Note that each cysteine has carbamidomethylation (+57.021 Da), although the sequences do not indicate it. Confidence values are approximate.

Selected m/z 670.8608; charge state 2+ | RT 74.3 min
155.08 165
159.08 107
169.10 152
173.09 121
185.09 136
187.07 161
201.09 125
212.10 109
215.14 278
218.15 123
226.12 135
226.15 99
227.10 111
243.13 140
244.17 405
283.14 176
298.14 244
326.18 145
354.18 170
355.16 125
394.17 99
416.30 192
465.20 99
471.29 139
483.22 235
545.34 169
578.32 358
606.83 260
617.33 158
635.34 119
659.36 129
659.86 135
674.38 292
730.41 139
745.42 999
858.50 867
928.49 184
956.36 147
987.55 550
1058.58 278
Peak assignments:
- int(GP), 155.08
- int(PA), 169.10
- int(AE-CO), 173.09
- int(AE), 201.09
- int(GGP), 212.10
- int(EI-CO), 215.14
- int(GPA), 226.12
- int(EI), 243.13
- b4, 283.14
- int(PAE), 298.14
- a5, 326.18
- b5, 354.18
- int(GPAE), 355.16
- y3, 416.30
- b6-H2O, 465.20
- b6, 483.22
- y4, 545.34
- y10^2+, 578.32
- y11^2+, 606.83
- y12^2+, 635.34
- y5, 674.38
- y6, 745.42
- y7, 858.50
- y8, 987.55
- y9, 1058.58
Candidate: AGGPAEIAEELRK, very strong, 99%
Modifications: none; Calculated monoisotopic mass: 1339.7096 Da; Precursor mass error: -1.9 ppm; Intensity explained: 74%; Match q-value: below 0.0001; Taxon: Ruegeria pomeroyi; Observed mass: 1339.707 Da

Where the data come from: Species in the dataset: Alteromonas macleodii and Ruegeria pomeroyi DSS-3. The sample: strain: DSS-3; material: cells; medium: acetate. Protease for the digest: trypsin. Measured on Orbitrap Fusion.